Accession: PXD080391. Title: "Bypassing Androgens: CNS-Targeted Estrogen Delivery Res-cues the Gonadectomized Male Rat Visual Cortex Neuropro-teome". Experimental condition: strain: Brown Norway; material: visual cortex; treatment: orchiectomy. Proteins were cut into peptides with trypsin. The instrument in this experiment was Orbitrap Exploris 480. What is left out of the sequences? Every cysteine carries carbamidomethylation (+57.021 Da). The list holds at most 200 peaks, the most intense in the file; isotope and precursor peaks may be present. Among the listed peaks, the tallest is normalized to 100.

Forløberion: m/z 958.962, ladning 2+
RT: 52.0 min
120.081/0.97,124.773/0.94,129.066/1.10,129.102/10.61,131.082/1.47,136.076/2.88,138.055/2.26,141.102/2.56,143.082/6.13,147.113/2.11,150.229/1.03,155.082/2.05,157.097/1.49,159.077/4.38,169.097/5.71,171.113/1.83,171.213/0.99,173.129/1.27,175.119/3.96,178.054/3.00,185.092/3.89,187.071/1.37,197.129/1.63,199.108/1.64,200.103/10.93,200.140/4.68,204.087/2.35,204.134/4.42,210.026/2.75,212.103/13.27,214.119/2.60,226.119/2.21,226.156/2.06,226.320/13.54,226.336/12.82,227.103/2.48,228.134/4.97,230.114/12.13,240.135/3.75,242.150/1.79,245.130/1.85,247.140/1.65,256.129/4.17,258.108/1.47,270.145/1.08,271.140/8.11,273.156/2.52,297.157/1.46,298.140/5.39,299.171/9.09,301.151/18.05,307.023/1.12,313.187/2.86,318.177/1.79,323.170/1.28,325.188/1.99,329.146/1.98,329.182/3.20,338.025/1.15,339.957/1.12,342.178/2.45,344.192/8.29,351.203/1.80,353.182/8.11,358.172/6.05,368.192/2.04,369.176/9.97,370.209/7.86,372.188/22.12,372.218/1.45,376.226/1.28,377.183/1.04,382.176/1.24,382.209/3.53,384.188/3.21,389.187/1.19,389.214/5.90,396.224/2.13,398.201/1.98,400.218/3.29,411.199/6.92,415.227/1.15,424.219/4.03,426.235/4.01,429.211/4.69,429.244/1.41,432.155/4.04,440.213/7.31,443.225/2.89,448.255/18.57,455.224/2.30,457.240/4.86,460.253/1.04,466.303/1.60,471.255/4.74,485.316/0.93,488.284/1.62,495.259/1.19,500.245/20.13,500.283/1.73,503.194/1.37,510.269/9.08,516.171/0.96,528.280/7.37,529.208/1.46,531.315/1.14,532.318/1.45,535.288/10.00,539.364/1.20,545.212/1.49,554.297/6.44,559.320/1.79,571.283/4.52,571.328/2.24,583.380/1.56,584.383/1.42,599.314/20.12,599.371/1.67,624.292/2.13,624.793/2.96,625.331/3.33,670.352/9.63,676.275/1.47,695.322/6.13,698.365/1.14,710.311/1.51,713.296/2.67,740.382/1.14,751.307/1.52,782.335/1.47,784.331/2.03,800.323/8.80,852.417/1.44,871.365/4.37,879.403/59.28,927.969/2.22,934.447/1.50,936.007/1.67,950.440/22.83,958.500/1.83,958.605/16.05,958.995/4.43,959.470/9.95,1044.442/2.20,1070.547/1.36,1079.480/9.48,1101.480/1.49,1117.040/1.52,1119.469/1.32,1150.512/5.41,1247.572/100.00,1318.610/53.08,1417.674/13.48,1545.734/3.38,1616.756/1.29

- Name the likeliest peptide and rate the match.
  AASAAQVAPAEAPSCSPFGK
Confidence: 99%

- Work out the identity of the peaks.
  * 1247.572 = y(12)
* 879.403 = y(8)
* 1318.610 = y(13)
* 950.440 = y(9)
* 372.188 = b(5)
* 500.245 = b(6)
* 599.314 = b(7)
* 448.255 = y(4)
* 301.151 = b(4)
* 1417.674 = y(14)
* 212.103 = b(3)-H2O
* 230.114 = b(3)
* 200.103 = int AQ
* 129.102 = y(1)-H2O
* 535.288 = y(5)
* 369.176 = int APAE
* 670.352 = b(8)
* 1079.480 = y(10)
* 299.171 = int AQV
* 344.192 = a(5)
* 271.140 = int AAQ
* 370.209 = int AAQV
* 695.322 = y(6)
* 143.082 = b(2)
* 358.172 = int SAAQ
* 169.097 = int AP
* 1150.512 = y(11)
* 298.140 = int PAE
* 228.134 = int QV
* 200.140 = int QV-CO
* 204.134 = y(2)
* 159.077 = int AS
* 256.129 = int APS
* 432.155 = int PSCS
* 185.092 = int PS
* 240.135 = int APA
* 1545.734 = y(15)
* 624.793 = y(12) 2+ isotope
* 141.102 = int AP-CO
* 273.156 = a(4)
* 396.224 = int QVAP
* 624.292 = y(12) 2+
* 147.113 = y(1)
* 245.130 = int PF
* 171.113 = int VA
* 351.203 = y(3)
* 157.097 = int PS-CO
* 131.082 = int AS-CO
* 676.275 = int PSCSPF
* 529.208 = int PSCSP
* 120.081 = F immonium

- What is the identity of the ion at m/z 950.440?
  m/z 950.440 is labelled y(9), which refers to the last 9 residues (APSCSPFGK), charge 1+.